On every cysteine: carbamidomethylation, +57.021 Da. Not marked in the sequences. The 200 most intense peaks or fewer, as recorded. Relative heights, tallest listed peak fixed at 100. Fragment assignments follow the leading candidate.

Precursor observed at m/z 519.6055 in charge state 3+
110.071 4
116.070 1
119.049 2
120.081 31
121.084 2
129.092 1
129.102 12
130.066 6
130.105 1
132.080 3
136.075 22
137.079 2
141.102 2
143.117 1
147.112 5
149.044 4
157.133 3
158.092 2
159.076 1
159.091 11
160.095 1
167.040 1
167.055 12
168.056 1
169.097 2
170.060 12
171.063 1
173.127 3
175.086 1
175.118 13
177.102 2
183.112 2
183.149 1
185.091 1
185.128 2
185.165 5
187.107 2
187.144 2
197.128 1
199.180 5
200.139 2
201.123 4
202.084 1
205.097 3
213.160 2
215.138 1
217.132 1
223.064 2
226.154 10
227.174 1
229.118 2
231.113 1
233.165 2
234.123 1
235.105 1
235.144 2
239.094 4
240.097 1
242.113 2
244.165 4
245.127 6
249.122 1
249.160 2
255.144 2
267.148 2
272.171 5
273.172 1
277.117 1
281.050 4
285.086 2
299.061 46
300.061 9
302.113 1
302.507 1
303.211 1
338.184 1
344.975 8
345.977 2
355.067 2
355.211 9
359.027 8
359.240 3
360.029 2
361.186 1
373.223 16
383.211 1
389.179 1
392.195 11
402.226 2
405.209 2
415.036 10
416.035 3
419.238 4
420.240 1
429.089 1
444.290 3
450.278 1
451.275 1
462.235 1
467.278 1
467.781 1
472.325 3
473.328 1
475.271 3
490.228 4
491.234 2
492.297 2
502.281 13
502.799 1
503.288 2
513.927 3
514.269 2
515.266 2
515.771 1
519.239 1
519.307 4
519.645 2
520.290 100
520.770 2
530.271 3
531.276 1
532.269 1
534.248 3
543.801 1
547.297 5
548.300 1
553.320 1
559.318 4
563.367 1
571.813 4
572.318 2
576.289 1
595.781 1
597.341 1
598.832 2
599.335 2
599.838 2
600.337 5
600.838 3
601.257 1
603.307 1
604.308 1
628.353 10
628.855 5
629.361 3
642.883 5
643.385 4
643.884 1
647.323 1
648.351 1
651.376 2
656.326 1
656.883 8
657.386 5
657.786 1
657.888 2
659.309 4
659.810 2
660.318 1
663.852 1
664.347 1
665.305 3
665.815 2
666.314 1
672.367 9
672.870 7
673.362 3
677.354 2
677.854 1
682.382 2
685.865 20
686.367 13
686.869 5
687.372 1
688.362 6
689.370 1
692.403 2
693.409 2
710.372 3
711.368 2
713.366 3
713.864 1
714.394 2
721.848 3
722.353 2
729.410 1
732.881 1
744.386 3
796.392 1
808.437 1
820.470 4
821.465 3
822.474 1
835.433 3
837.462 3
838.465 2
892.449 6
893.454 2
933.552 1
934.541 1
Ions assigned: y1-NH3 at 158.092 | W immonium at 159.091 | W immonium 13C at 160.095 | y1 at 175.118 | b2 at 302.113 | y3 at 405.209 | y10+++ at 419.238 | precursor-NH3+++ at 513.927 | y4 at 534.248 | y9++ at 571.813 | y9++ 13C at 572.318 | y10++ at 628.353 | y10++ 13C at 628.855 | y10++ 13C2 at 629.361 | y11-NH3++ at 677.354 | y11-NH3++ 13C at 677.854 | y11++ at 685.865 | y11++ 13C at 686.367 | y11++ 13C2 at 686.869 | y11++ 13C3 at 687.372 | y6 at 744.386 | b6-NH3 at 796.392
Top candidate: WDLLREPLETER
Confidence in the match: highly likely
PTMs: none | Calculated mass: 1555.7995 Da | Backbone bonds with an ion: 7 of 11 | Protein: Neurexin-4 (A0A7M7Q7P0) | Protein positions: 186-197 | Taxon: Nasonia vitripennis | Precursor neutral mass: 1555.795 Da
Likely interfering peptide: FGFEDGLVR (2+), giving b2 at 205.097 | y4 at 444.290 | y5 at 559.318 | y6 at 688.362 | y7 at 835.433 | y8 at 892.449

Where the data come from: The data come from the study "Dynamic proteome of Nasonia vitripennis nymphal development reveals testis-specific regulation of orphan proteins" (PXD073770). The material is from Nasonia vitripennis. Protease for the digest: trypsin. Spectra from Q Exactive HF.